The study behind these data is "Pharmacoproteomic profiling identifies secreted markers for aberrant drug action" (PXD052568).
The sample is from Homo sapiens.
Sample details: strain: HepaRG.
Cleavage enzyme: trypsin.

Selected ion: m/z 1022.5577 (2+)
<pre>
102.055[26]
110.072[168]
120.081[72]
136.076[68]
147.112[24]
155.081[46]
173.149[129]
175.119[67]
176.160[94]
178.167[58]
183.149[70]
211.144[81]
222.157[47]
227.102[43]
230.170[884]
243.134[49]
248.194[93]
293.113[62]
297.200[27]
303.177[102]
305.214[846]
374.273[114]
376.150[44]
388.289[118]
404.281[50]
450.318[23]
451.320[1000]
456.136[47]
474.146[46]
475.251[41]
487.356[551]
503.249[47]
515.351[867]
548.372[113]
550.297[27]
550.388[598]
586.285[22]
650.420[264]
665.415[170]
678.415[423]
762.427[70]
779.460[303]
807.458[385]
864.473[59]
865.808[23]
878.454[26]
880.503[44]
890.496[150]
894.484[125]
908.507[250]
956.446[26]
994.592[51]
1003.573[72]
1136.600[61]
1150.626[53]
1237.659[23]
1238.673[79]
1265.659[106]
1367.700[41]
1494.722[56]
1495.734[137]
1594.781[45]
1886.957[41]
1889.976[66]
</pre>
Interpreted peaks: imm E 102.055 | imm Y 136.076 | internal-IE 243.134 | internal-YE 293.113 | cleaved tag 305.214 | a(1) 374.273 | y(1) 451.320 | internal-EDND 474.146 | a(2) 487.356 | b(2) 515.351 | y(2) 550.388 | a(3) 650.420 | y(3) 665.415 | b(3) 678.415 | y(4)-NH3 762.427 | y(4) 779.460 | b(4) 807.458 | a(5) 880.503 | b(5)-H2O 890.496 | y(5) 894.484 | b(5) 908.507 | b(6)-H2O 1003.573 | b(7) 1150.626 | y(8) 1237.659 | b(8) 1265.659 | b(10) 1494.722
Ranked matches:
- (tmtpro)-PLYETIEDNDVK(tmtpro) [99%]
Calculated mass: 2043.1021 Da
Mass error: -0.6 ppm
Explained intensity: 68%
Cleavages seen: 9 of 11
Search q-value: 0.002
Measured neutral mass: 2043.101 Da